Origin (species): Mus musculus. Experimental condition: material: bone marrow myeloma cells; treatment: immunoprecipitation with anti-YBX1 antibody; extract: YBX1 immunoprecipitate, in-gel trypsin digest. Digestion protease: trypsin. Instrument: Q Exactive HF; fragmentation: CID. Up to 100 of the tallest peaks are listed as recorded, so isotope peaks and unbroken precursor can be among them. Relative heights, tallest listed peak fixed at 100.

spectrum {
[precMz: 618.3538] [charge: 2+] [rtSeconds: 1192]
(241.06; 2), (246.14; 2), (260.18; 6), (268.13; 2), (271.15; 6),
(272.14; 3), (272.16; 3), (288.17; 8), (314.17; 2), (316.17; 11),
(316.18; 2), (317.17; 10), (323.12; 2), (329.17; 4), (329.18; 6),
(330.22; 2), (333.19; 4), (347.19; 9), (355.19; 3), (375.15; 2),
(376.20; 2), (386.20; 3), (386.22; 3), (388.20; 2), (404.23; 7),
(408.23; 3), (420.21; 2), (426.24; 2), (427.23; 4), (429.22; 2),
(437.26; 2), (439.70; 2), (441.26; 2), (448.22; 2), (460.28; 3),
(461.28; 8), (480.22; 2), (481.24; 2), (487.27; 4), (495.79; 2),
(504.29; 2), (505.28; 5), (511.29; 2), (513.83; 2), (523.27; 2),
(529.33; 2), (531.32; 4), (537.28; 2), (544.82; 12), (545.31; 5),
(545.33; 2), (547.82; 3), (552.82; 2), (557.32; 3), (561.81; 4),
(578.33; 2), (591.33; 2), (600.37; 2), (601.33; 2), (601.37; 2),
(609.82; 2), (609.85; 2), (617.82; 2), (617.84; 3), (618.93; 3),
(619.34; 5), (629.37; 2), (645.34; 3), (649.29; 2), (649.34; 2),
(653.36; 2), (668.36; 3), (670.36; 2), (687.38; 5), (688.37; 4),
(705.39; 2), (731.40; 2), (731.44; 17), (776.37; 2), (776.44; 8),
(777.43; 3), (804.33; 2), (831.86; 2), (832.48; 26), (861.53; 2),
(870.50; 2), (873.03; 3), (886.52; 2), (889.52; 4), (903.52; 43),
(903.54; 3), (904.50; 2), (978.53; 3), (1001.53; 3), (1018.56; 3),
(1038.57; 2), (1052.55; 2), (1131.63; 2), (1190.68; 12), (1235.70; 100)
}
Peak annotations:
y3 +EAK: 347.19
y4 +L: 460.28
y5 +A: 531.32
y7 +IS: 731.44
y8 +T: 832.48
y9 +A: 903.52
y10 2+ +K(+57.02): 544.82
b2 +FK(+57.02): 333.19
b3 +A: 404.23
b4 +T: 505.28
b6 +IS: 705.39
b7 +A: 776.44
b8 +L: 889.52
b9 +E: 1018.56
b10 2+ +A: 545.31
y3-H2O: 329.18
y8-NH3 2+: 408.23
b2-NH3: 316.17
b3-H2O: 386.22
b4-H2O: 487.27
b5-NH3: 601.33
b6-H2O: 687.38
b6-NH3: 688.37
b9-NH3: 1001.53
a8: 861.53
prec-NH3 2+: 609.85
prec: 1235.70
int ISA: 272.16
Putative peptide: FK(+57.02)ATISALEAK (0.70)
Precursor neutral mass: 1234.693 Da